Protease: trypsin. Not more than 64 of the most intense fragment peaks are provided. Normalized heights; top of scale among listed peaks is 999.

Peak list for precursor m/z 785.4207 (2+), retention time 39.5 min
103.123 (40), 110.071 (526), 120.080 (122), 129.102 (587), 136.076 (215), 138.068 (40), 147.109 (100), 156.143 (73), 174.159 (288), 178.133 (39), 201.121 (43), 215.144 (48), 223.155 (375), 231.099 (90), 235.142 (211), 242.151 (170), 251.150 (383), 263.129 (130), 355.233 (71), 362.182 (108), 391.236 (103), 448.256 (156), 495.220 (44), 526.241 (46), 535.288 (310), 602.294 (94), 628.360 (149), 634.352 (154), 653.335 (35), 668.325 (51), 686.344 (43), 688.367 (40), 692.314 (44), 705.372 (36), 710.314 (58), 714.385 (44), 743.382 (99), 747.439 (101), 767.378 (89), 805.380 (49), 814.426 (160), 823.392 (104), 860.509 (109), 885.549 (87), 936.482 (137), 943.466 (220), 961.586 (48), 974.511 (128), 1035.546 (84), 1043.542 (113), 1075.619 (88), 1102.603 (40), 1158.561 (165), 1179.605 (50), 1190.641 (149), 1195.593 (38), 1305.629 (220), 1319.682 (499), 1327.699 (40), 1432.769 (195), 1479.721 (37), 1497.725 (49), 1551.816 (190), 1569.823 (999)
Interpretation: HLEDNTLLVSGPFK (0.99)
Chemical formula: C71H112N18O22
Backbone bonds with an ion: 11 of 13
Stretches of unproven order: P12-K14
Labelled peaks:
1569.82: prec+
129.10: y_1-H2O+
110.07: H immonium
1319.68: y_12+
251.15: b_2+
223.16: a_2+
535.29: y_5+
1432.77: y_13+
448.26: y_4+
634.35: y_6+
1190.64: y_11+
936.48: b_8+
120.08: F immonium
362.18: b_3-H2O+
823.39: b_7+
391.24: y_3+
747.44: y_7+
1075.62: y_10+
1035.55: b_9+
710.31: b_6+
1179.61: b_11+
805.38: b_7-H2O+
961.59: y_9+
495.22: b_4+